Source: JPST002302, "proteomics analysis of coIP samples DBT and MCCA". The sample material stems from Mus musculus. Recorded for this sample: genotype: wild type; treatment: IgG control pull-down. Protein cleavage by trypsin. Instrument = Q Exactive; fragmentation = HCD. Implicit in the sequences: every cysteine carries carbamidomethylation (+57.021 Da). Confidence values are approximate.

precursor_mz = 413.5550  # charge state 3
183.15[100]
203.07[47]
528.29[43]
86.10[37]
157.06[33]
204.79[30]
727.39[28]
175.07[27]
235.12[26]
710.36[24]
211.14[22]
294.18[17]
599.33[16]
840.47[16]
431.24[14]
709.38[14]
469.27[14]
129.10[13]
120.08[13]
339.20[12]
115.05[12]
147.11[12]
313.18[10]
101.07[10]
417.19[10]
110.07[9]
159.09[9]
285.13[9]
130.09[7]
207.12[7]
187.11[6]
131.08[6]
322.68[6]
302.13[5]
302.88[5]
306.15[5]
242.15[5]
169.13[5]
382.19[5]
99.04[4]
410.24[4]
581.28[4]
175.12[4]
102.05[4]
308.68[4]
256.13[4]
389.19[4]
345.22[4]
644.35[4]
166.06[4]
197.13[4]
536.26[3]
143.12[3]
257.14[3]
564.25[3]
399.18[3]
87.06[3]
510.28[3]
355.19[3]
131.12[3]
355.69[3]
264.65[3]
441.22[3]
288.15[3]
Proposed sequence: SDVPIQAPHFK
Assignment confidence: 99%
Chemical formula: C57H87N15O16
Theoretical neutral mass: 1237.6455 Da
Mass error: -1.9 ppm
Intensity explained: 75%
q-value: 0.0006
Protein match: Titin (Ttn, A2ASS6)
Species: Mus musculus
Residues the ladder does not order: S1-D2
Matched peaks: imm L/I 86.10, imm Q 101.07, imm H 110.07, imm F 120.08, y1-H2O 129.10, y1-NH3 130.09, y1 147.11, int(VP-CO) 169.13, a2 175.07, int(PI-CO) 183.15, int(VP) 197.13, b2 203.07, int(PH-CO) 207.12, int(PI) 211.14, int(PH) 235.12, int(IQ) 242.15, int(HF-CO) 257.14, y4++ 264.65, int(HF) 285.13, y2 294.18, b3 302.13, int(APH) 306.15, y8+++ 313.18, int(PIQ) 339.20, int(PHF) 382.19, b4 399.18, int(PIQA) 410.24, y3 431.24, y8++ 469.27, y9-NH3++ 510.28, y4 528.29, y5 599.33, int(PIQAPH) 644.35, y6-NH3 710.36, y6 727.39, y7 840.47